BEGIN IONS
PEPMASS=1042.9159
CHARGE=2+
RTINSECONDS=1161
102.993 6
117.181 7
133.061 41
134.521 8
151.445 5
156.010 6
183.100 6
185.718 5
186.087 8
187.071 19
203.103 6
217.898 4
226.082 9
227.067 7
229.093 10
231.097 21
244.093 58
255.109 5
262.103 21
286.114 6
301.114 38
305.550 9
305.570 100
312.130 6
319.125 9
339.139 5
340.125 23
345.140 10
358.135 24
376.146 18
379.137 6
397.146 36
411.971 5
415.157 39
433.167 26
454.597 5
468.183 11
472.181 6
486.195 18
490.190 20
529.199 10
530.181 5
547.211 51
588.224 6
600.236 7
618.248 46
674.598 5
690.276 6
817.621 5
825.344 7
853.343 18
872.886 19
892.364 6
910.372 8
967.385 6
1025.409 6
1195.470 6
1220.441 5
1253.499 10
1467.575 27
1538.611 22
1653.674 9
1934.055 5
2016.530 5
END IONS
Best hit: TENAGDQHGGGGGGGSGAAGGGGGEN - 99%
Formula: C77H117N31O38
Calculated mass: 2083.8176 Da
Bond coverage: 15 of 25
Measured neutral mass: 2083.817 Da
Specificity: one end was not made by the enzyme
Residues whose order the peaks leave open: T1-E2, A4-D6, Q7-H8, G15-A18
What each peak is: 244.093 (y2-H2O); 547.211 (y7); 618.248 (y8); 133.061 (y1); 415.157 (y5-H2O); 301.114 (y3-H2O); 1467.575 (b18); 433.167 (y5); 358.135 (y4-H2O); 1538.611 (b19); 231.097 (b2); 262.103 (y2); 490.190 (y6); 187.071 (internal GE); 376.146 (y4); 853.343 (b8); 529.199 (y7-H2O); 229.093 (internal GGGG); 345.140 (b3); 319.125 (y3); 910.372 (b9); 186.087 (internal NA); 825.344 (a8); 600.236 (y8-H2O); 967.385 (b10); 1195.470 (b14); 203.103 (a2); 472.181 (y6-H2O); 588.224 (b6); 530.181 (y7-NH3)

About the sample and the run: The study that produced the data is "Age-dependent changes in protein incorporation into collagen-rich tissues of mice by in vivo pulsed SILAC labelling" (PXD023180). The sample was prepared from Mus musculus. Digestion protease: trypsin. Fragmentation technique: HCD.